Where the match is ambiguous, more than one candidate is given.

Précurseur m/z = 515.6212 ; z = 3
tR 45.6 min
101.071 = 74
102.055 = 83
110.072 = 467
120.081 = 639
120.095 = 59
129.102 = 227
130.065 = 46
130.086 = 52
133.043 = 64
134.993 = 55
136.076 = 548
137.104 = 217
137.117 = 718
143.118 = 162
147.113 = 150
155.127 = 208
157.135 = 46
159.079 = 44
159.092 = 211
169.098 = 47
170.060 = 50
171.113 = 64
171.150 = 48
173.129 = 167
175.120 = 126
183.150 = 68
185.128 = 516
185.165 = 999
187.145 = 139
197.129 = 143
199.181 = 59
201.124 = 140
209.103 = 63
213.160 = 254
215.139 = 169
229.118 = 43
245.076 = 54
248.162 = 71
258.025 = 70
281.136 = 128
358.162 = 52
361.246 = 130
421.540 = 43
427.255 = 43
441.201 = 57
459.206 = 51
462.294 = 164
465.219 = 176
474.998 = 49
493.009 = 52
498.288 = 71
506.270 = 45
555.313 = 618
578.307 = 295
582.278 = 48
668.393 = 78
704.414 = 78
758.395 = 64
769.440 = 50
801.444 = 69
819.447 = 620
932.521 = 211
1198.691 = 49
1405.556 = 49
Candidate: NAAHALPTTLGALER[Label:13C(6)15N(4)] (confidence 0.99)
Formula: C60[13C]6H111N17[15N]4O21 | Theoretical neutral mass: 1543.8346 Da | Error: +4.6 ppm | Explained intensity: 23% | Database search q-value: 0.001 | Precursor neutral mass: 1543.842 Da
What each peak is: 102.055 (immonium E) | 110.072 (immonium H) | 185.128 (y1) | 427.255 (y3) | 465.219 (b5) | 498.288 (y4) | 555.313 (y5) | 578.307 (b6) | 668.393 (y6) | 758.395 (b8-18) | 769.440 (y7)

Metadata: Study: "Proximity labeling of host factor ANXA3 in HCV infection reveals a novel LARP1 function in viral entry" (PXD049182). Proteins were proteolysed with trypsin. Fragment spectra were generated by HCD and measured on Q Exactive.